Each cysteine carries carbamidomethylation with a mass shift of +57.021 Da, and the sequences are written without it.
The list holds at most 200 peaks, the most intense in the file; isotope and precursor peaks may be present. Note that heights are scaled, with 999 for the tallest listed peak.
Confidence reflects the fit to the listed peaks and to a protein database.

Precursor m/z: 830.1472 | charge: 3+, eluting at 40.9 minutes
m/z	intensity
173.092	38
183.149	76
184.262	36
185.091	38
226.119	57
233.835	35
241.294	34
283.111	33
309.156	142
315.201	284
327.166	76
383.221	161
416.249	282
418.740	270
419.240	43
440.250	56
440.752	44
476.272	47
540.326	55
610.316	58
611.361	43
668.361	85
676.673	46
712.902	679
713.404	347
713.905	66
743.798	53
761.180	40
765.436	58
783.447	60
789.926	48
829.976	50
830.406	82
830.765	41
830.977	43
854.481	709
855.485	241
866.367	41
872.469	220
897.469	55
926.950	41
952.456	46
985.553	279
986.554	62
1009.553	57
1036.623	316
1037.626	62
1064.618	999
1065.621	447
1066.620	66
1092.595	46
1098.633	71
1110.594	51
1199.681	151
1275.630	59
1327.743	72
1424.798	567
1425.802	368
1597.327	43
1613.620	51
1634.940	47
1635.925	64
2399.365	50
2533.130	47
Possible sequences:
  ARQLAAATAPIPGATLLDDLITPAK | 99%
Modifications: none | Elemental formula: C111H190N30O34 | Calculated mass: 2487.4061 Da | Protein: G patch domain-containing protein 1 (GPATCH1, Q9BRR8) | Protein positions: 128-152 | Observed mass: 2487.420 Da
Ions assigned: 173.09 AT internal | 226.12 PGA internal | 315.20 y(3) | 327.17 PGAT internal | 383.22 b(8)-H2O^2+ | 416.25 y(4) | 418.74 b(9)-H2O^2+ | 419.24 b(9)-H2O^2+ iso1 | 440.25 PGATL internal | 476.27 b(10)^2+ | 540.33 b(5) | 611.36 b(6) | 712.90 y(14)^2+ | 713.40 y(14)^2+ iso1 | 713.91 y(14)^2+ iso2 | 765.44 b(8)-H2O | 783.45 b(8) | 854.48 b(9) | 855.49 b(9) iso1 | 872.47 y(8) | 985.55 y(9) | 986.55 y(9) iso1 | 1036.62 a(11) | 1037.63 a(11) iso1 | 1064.62 b(11) | 1065.62 b(11) iso1 | 1066.62 b(11) iso2 | 1098.63 y(10) | 1199.68 y(11) | 1327.74 y(13) | 1424.80 y(14) | 1425.80 y(14) iso1 | 1634.94 y(16) | 2399.37 y(24)-H2O

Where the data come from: Derived from Homo sapiens. The sample: strain: HEK293T; material: cells. Enzyme: trypsin. Tandem mass spectra were obtained by HCD.